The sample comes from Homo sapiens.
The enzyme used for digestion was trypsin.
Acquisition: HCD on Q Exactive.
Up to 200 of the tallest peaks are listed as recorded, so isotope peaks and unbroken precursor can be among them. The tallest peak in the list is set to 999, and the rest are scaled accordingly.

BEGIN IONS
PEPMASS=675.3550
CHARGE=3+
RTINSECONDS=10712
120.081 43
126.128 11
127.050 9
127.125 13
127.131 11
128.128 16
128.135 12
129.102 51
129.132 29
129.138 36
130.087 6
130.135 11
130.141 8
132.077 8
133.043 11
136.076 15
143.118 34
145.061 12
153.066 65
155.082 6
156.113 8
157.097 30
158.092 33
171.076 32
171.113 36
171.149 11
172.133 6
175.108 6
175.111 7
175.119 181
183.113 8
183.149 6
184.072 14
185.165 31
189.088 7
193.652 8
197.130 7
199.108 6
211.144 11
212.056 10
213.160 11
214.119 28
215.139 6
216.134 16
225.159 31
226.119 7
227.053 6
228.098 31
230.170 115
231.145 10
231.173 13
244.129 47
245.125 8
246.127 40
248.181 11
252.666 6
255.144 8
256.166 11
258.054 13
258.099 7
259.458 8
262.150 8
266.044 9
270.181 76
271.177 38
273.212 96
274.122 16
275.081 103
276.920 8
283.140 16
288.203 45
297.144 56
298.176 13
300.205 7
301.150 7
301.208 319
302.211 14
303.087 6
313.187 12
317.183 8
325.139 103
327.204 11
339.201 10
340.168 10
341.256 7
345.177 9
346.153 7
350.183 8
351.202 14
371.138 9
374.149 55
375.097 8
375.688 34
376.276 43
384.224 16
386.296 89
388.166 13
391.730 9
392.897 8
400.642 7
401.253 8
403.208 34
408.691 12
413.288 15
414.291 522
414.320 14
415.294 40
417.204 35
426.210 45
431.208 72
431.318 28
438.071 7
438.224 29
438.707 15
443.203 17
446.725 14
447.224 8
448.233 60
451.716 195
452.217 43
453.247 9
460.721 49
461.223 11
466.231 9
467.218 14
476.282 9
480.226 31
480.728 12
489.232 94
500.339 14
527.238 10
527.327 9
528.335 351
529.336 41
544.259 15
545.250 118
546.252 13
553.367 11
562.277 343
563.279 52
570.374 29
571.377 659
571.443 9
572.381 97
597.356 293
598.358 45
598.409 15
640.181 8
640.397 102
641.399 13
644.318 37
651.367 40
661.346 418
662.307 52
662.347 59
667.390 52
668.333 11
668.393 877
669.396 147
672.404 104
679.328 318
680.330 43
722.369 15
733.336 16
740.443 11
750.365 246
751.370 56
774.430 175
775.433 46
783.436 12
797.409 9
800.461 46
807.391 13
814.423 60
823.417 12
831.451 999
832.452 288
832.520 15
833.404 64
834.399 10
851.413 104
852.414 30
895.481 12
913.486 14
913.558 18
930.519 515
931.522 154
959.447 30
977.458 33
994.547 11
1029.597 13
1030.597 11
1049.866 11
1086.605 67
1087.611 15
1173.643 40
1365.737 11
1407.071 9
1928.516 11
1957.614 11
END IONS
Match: [TMT6plex]-AINC[Trioxidation]ATSGVVGLVNC[Carbamidomethyl]LR
Probability correct: 90%
Next best: -
Modifications: a TMT 6/10/11-plex tag on the N-terminus, trioxidation on C4 and carbamidomethylation on C15 | Chemical formula: C80[13C]4H147N24[15N]O28S2 | Theoretical neutral mass: 2023.0393 Da | Mass error: +1.9 ppm | Cleavages seen: 16 of 16 | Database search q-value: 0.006 | Protein's organism: Homo sapiens | Measured neutral mass: 2023.043 Da | Residues the ladder does not order: none
Ions assigned:
reporter ion: 126.13
int SG-H2O: 127.05
reporter ion: 127.13
reporter ion: 127.13
reporter ion: 128.13
reporter ion: 128.14
int GV-CO: 129.10
reporter ion: 129.13
reporter ion: 129.14
reporter ion: 130.14
reporter ion: 130.14
imm. C(cam): 133.04
int GL-CO: 143.12
int SG: 145.06
int GV: 157.10
y1-NH3: 158.09
int TS-H2O: 171.08
int GL: 171.11
y1: 175.12
int LV-CO: 185.17
int TS: 189.09
int LV: 213.16
int VN: 214.12
int SGV-H2O: 226.12
intact tag: 230.17
intact tag iso1: 231.17
int SGV: 244.13
int C[Carbamidomethyl]L-CO: 246.13
int GVV: 256.17
int NC[Trioxidation]: 266.04
int VGL: 270.18
y2-NH3: 271.18
a1: 273.21
int C[Carbamidomethyl]L: 274.12
int NC[Carbamidomethyl]: 275.08
y2: 288.20
b1: 301.21
b1 iso1: 302.21
int GVVG: 313.19
int LVN: 327.20
int TSGV: 345.18
int VNC[Carbamidomethyl]: 374.15
int GLVN: 384.22
a2: 386.30
int NC[Carbamidomethyl]L: 388.17
b2: 414.29
b2 iso1: 415.29
y3-NH3: 431.21
y3: 448.23
a3: 500.34
b3: 528.34
b3 iso1: 529.34
y4-NH3: 545.25
y4-NH3 iso1: 546.25
y4: 562.28
y4 iso1: 563.28
y5-NH3: 644.32
y5: 661.35
b4-NH3: 662.31
y5 iso1: 662.35
b4: 679.33
b4 iso1: 680.33
a5: 722.37
b5-NH3: 733.34
b5: 750.37
b5 iso1: 751.37
y6: 774.43
y6 iso1: 775.43
y7-NH3: 814.42
a6: 823.42
y7: 831.45
y7 iso1: 832.45
b6-H2O: 833.40
b6: 851.41
b6 iso1: 852.41
y8-NH3: 913.49
y8: 930.52
y8 iso1: 931.52
b8-H2O: 977.46
y9: 1029.60
y9 iso1: 1030.60
y10: 1086.61
y10 iso1: 1087.61
y11: 1173.64